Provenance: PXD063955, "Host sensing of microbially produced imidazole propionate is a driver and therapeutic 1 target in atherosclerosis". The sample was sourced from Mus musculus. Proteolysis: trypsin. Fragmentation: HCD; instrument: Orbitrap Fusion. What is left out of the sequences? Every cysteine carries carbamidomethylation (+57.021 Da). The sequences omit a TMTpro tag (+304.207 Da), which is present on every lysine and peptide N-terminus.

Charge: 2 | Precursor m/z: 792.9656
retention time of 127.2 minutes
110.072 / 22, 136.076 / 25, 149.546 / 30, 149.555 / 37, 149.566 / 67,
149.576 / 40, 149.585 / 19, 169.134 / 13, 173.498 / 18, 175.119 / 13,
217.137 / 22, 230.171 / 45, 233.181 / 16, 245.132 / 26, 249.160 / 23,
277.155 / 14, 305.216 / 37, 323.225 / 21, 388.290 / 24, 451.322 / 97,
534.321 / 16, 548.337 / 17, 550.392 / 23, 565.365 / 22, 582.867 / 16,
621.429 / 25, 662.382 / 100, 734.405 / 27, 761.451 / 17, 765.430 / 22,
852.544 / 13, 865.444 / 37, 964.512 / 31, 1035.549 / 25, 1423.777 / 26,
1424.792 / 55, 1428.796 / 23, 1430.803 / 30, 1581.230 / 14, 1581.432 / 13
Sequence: GTAAEMVAVK
How sure: firm
Modified residues: only the fixed ones
Elemental formula: C57[13C]14H123N13[15N]4O20S
Protein's organism: Mus musculus
Measured neutral mass: 1583.917 Da
Order not fixed by the main ion series: G1-A3, A4-E5
Interpreted peaks: 451.32 -> y1; 550.39 -> y2; 621.43 -> y3; 534.32 -> b3; 734.41 -> b5; 865.44 -> b6; 964.51 -> b7; 1035.55 -> b8; 305.22 -> intact tag